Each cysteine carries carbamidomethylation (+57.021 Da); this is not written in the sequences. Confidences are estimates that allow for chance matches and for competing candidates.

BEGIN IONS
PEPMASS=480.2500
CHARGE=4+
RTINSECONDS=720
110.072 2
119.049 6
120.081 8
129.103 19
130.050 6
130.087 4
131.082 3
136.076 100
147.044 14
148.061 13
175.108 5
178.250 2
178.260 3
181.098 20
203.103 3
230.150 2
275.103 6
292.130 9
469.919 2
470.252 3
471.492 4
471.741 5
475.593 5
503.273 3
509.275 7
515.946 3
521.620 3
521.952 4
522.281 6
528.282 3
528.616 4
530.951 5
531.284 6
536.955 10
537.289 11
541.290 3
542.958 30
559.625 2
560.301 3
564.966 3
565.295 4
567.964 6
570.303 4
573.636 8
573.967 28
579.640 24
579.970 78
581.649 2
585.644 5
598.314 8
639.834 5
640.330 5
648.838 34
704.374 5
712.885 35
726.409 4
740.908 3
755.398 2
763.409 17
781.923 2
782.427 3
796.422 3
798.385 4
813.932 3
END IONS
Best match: YQTTKTNKARRSTSFE
Estimated confidence: very high, 99%
Competing matches: none close
Modified residues: none | Chemical formula: C81H132N26O28 | Precursor mass error: +0.2 ppm | Protein match: Band 4.1-like protein 5 (EPB41L5, Q9HCM4) | Location: 353-368 | Observed mass: 1916.971 Da | Stretches of unproven order: K8-F15
Peak assignments:
148.061  y1
541.290  y9++
598.314  y10++
648.838  y11++
712.885  y12++
475.593  y12+++
763.409  y13++
509.275  y13+++
813.932  y14++
542.958  y14+++
585.644  y15+++
292.130  b2
130.050  y1-H2O
639.834  y11-H2O++
640.330  y11-NH3++
704.374  y12-NH3++
275.103  b2-NH3
175.108  int(TT-CO)
203.103  int(TT)
230.150  int(TK)
120.081  Imm-F
136.076  Imm-Y

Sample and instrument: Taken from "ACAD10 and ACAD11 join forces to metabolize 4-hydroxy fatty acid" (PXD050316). Source organism: Homo sapiens. The sample: material: cell lysate affinity pull-down; extract: anti-HA pull-down. Digest: Glu-C. For these measurements the instrument was Orbitrap Fusion Lumos and fragmentation was done by HCD.